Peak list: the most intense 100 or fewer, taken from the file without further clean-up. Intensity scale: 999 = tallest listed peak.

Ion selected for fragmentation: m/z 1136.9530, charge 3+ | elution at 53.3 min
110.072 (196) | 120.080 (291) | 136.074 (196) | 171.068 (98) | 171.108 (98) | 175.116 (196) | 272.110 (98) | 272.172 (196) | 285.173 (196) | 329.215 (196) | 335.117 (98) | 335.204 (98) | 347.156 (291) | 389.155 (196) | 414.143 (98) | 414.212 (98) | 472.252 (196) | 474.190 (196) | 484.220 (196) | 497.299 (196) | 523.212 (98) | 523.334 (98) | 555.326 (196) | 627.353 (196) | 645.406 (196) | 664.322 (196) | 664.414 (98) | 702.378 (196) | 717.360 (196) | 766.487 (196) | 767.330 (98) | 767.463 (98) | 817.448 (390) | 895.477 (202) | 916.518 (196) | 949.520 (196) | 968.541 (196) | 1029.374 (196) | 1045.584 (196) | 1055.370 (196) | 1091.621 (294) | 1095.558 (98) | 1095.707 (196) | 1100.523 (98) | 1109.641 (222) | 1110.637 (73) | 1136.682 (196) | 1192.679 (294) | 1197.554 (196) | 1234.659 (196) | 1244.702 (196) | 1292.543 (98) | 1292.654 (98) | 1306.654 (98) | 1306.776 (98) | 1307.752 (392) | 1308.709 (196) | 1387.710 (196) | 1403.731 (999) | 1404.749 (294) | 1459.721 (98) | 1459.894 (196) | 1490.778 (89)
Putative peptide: VFHLLGVETLVVTNAAGGLNPNFEVGDIMLIR (very likely)
Chemical formula: C155H250N40O44S; Calculated monoisotopic mass: 3407.8275 Da; Mass error: +2.8 ppm; Bonds covered: 13 of 31; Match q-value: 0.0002
Peak assignments: 110.072 is immonium H, 120.080 is immonium F, 171.108 is int. LG, 175.116 is y1, 497.299 is b4, 555.326 is b10^2, 645.406 is y5, 702.378 is y12^2, 766.487 is b7, 817.448 is y7, 895.477 is b8, 916.518 is y8, 1045.584 is y9, 1091.621 is b10-18, 1109.641 is b10, 1110.637 is b10 iso1, 1192.679 is y10, 1306.654 is y11, 1307.752 is b12, 1403.731 is y12, 1404.749 is y12 iso1

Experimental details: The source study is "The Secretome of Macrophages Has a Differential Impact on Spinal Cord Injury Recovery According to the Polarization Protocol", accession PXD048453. The sample comes from Mus musculus. The protease used was trypsin. The mass spectrometer was TripleTOF 6600.